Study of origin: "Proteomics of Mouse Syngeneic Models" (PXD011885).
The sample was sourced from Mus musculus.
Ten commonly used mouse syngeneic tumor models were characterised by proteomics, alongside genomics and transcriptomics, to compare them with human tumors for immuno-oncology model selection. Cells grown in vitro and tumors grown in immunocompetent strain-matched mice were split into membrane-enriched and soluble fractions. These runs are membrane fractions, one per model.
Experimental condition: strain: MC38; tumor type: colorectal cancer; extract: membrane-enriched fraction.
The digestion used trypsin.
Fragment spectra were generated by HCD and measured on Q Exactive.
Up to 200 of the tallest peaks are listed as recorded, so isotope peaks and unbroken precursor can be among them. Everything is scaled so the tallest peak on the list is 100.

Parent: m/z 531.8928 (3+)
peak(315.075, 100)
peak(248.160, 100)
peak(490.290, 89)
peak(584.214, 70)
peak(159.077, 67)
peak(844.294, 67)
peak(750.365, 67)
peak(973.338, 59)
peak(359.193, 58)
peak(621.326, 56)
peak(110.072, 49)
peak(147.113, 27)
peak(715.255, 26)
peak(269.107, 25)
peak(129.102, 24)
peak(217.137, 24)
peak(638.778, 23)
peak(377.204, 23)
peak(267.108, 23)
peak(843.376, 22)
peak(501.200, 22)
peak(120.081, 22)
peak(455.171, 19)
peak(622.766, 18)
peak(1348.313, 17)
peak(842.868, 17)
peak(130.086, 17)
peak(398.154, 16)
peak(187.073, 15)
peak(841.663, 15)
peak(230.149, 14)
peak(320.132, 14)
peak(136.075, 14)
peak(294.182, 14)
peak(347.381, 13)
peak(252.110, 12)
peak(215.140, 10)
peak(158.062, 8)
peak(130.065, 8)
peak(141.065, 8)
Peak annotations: imm. H 110.07, y(1)-H2O 129.10, y(1)-NH3 130.09, y(1) 147.11, a(2) 159.08, b(2) 187.07, y(2)-H2O 230.15, y(2) 248.16, internal HE 267.11, internal MH 269.11, y(3)-H2O 359.19, y(3) 377.20, b(4) 455.17, y(4) 490.29, b(5) 584.21, y(5) 621.33, y(10)++ 638.78, b(6) 715.26, y(6) 750.37, b(7) 844.29, b(8) 973.34
Possible sequences:
* DAMHEMEEMIETK 99%
Modified residues: none; Elemental formula: C64H104N16O25S3; Monoisotopic mass: 1592.6521 Da; Backbone bonds with an ion: 11 of 12; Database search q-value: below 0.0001; From protein: Nucleolar protein 14 (Nop14, Q8R3N1); Residues: 526-538; Precursor neutral mass: 1592.657 Da